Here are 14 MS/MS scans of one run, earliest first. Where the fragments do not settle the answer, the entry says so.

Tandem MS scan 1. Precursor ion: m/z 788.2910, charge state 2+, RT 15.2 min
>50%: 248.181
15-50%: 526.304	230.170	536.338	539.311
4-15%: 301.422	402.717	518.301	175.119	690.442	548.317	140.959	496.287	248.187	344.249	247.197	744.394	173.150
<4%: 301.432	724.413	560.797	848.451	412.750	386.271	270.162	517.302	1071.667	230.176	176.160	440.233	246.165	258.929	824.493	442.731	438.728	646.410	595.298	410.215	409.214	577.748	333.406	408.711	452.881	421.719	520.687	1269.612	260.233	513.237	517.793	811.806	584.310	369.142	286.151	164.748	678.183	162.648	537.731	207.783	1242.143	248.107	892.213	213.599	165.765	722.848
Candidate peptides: unidentified

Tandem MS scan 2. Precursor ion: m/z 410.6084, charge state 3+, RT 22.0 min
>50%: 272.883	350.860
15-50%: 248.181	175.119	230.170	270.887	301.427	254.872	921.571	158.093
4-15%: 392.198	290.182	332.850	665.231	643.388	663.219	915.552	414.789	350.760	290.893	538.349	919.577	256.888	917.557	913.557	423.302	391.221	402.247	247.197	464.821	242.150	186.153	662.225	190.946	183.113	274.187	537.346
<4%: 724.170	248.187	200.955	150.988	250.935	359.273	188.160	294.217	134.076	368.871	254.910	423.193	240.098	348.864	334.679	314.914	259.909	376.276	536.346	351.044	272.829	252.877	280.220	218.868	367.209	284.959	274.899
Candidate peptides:
- [+229.1629]-K[+229.1629]AGIQVR (prob. 0.50)
Identified fragments:
158.093 → y1-17
175.119 → y1
230.170 → whole tag
274.187 → y2
294.217 → b1^2+
402.247 → y3
414.789 → b4^2+
643.388 → y6

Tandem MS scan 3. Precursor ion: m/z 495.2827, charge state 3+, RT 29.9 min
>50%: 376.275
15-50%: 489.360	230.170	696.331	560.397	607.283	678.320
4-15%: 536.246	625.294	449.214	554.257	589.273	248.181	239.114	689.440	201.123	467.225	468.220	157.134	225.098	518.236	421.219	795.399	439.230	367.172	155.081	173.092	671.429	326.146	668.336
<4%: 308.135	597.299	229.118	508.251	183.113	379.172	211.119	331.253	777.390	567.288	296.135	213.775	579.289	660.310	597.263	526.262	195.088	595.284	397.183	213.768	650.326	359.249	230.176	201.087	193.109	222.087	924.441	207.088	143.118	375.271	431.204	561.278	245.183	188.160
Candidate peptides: unknown

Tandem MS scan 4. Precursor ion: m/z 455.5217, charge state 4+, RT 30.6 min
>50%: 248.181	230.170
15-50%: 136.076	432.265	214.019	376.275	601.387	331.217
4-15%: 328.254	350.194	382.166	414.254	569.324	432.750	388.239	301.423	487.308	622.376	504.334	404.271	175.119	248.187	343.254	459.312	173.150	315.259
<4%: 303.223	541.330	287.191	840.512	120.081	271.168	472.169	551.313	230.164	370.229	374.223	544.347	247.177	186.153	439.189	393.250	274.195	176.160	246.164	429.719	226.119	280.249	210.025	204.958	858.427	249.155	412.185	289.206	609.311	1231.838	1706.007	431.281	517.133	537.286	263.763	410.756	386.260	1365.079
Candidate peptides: not identified

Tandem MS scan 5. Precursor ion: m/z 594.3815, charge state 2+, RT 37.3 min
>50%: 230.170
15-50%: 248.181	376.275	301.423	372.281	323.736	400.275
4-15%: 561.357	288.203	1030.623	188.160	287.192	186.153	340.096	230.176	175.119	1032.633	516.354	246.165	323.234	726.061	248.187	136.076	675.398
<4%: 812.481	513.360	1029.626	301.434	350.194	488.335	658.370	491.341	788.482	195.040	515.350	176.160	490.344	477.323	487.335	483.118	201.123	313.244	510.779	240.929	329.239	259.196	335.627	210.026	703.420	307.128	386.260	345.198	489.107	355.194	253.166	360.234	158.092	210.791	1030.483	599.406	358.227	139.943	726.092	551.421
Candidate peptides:
- [+229.1629]-GILNGQK[+229.1629] (prob. 0.65)
Identified fragments:
230.170 → whole tag
259.196 → a1
287.192 → b1
372.281 → a2
376.275 → y1
400.275 → b2
513.360 → b3
561.357 → y3
658.370 → y4-17
675.398 → y4
788.482 → y5
812.481 → b6

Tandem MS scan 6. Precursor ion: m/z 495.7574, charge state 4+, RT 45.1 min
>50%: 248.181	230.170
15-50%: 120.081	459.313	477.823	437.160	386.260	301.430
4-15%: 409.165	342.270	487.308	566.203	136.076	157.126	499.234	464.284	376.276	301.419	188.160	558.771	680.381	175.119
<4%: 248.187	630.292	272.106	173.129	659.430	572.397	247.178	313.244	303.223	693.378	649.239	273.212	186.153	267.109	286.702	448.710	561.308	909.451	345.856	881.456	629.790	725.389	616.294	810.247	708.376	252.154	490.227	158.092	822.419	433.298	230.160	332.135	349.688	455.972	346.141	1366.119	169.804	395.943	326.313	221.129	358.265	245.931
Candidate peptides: unassigned

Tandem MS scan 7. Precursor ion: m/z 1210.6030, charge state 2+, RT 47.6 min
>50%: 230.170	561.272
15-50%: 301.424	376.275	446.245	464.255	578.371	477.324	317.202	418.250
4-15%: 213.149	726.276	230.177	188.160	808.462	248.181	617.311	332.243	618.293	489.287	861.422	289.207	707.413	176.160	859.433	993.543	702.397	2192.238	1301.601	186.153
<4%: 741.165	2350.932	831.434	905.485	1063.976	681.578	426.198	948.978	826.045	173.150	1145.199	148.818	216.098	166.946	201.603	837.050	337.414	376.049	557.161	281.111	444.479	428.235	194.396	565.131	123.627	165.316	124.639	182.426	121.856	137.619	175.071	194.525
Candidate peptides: no confident match

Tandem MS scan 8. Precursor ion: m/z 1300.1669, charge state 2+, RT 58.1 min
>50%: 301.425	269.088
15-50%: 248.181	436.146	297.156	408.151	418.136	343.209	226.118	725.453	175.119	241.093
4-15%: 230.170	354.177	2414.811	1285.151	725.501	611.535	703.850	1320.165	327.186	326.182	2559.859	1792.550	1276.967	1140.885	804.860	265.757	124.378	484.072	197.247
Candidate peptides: no reliable match

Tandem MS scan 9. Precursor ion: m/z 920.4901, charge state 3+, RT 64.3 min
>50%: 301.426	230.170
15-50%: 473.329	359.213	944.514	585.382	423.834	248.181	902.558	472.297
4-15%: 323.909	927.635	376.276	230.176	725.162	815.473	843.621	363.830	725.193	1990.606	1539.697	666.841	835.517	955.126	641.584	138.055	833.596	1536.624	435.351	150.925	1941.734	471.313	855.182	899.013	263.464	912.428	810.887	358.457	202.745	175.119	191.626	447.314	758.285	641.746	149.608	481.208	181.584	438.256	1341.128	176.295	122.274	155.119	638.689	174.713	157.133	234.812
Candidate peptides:
- [+229.1629]-EIITEEPSEEEADMPK[+229.1629]PK[+229.1629] (prob. 0.90)
Calculated monoisotopic mass: 2758.4555 Da; Precursor mass error: -2.6 ppm; Order taken from the database: T4-E5, P7-M14, P15-K16
Identified fragments:
230.170 → whole tag
359.213 → b1
376.276 → y1
472.297 → b2
473.329 → y2
585.382 → b3
815.473 → b5
927.635 → y4
944.514 → b6

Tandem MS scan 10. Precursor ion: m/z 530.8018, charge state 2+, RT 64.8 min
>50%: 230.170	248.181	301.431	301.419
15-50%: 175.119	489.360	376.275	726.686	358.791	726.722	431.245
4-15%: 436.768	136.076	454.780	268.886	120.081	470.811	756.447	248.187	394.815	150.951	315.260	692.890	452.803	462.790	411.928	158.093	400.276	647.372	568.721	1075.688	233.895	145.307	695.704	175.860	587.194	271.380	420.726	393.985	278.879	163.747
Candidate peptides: none found

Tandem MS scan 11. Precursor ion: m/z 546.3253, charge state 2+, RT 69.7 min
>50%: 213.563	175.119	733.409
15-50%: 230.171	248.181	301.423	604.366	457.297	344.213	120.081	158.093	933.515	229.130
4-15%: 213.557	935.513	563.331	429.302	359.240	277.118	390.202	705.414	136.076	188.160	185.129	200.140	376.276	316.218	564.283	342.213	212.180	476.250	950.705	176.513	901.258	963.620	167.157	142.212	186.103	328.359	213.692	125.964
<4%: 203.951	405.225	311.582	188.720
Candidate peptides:
- [+229.1629]-NLFELAR (prob. 0.40)
Identified fragments:
120.081 → F immonium
158.093 → y1-17
175.119 → y1
185.129 → int(LA)
229.130 → y2-17
230.171 → whole tag
277.118 → int(FE)
316.218 → a1
342.213 → y3-17
344.213 → b1
359.240 → y3
390.202 → int(LFE)
429.302 → a2
457.297 → b2
604.366 → b3
705.414 → a4
733.409 → b4

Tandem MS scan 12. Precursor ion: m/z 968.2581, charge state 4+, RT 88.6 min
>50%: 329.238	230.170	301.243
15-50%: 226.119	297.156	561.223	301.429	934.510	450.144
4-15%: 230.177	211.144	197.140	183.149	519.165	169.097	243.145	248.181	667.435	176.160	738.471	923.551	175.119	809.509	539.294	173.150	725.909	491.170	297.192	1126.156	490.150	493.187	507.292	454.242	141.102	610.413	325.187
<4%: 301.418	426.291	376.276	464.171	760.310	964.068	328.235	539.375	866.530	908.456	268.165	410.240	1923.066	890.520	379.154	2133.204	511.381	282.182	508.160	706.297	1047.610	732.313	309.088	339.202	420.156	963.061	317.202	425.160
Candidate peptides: no confident match

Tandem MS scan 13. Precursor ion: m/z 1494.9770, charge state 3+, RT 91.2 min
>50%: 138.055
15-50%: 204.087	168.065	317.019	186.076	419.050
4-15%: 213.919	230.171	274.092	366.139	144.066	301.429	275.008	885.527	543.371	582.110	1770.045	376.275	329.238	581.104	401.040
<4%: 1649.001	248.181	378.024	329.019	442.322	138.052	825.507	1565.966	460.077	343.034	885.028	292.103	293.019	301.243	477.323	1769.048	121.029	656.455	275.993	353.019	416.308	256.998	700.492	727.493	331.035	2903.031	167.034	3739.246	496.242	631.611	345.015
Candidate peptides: unassigned

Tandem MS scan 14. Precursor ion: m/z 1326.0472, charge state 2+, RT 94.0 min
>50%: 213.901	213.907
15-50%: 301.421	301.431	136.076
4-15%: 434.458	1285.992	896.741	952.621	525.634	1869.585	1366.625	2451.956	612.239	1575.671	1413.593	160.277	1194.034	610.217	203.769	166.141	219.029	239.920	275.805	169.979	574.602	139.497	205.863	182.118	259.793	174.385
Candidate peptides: unassigned

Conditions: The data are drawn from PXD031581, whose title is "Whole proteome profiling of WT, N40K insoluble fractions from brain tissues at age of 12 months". Source organism: Mus musculus. Conditions of this sample: run type: fraction series; material: hippocampus; time: 12 months of age; extract: RIPA-insoluble fraction (8 M urea, 2% SDS); tmt mix: wild type and N40K transgenic; fraction: 25. Protein digestion was performed with trypsin. Recorded with HCD fragmentation (instrument: Q Exactive HF).